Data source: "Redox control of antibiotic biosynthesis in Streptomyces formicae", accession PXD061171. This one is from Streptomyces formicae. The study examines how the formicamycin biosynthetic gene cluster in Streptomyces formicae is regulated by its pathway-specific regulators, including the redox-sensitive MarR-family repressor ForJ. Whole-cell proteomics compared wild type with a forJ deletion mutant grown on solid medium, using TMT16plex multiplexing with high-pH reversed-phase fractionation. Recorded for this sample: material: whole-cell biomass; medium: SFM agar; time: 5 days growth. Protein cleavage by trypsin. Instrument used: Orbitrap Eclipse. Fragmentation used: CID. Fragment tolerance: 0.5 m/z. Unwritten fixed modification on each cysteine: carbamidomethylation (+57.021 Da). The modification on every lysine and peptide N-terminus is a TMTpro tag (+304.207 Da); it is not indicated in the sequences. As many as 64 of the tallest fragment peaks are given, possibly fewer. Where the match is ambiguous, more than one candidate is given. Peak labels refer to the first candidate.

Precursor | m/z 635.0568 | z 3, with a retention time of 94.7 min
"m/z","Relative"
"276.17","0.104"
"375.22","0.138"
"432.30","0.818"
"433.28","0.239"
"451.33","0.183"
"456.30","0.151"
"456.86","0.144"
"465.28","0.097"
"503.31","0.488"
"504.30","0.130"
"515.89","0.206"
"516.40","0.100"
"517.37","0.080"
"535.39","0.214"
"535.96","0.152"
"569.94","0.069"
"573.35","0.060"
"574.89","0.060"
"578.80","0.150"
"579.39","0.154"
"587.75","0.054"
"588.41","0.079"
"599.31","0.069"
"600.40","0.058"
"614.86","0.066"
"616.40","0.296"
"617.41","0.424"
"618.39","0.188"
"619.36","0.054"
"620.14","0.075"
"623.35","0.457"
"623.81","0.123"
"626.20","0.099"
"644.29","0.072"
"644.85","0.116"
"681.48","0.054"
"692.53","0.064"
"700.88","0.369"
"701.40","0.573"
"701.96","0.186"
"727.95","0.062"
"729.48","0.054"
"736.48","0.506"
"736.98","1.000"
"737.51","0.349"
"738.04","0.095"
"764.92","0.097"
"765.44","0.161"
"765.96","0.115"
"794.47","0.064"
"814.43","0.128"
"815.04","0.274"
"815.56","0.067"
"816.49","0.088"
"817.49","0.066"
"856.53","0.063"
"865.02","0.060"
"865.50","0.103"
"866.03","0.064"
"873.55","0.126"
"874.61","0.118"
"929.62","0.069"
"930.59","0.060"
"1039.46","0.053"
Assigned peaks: {"276.17": "y2", "375.22": "y3", "432.30": "y4", "433.28": "y4 M+1", "503.31": "y5", "504.30": "y5 M+1", "535.39": "b8-H2O++ or y11-H2O++", "599.31": "y6-NH3", "616.40": "y6", "701.40": "b11++", "729.48": "y7", "736.48": "b12++", "765.44": "b13++", "814.43": "b14++", "816.49": "y8 or b5", "865.50": "b15++", "873.55": "y9", "929.62": "b6"}
Sequence: IVTPTLTGSLLAGVTR (0.99)
Modifications: only the fixed ones
Chemical formula: C79[13C]7H152N20[15N]2O25
Monoisotopic mass: 1902.1475 Da
Error: +0.6 ppm
Share of listed intensity explained: 39%
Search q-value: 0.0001
Protein's organism: Streptomyces formicae
Observed mass: 1902.149 Da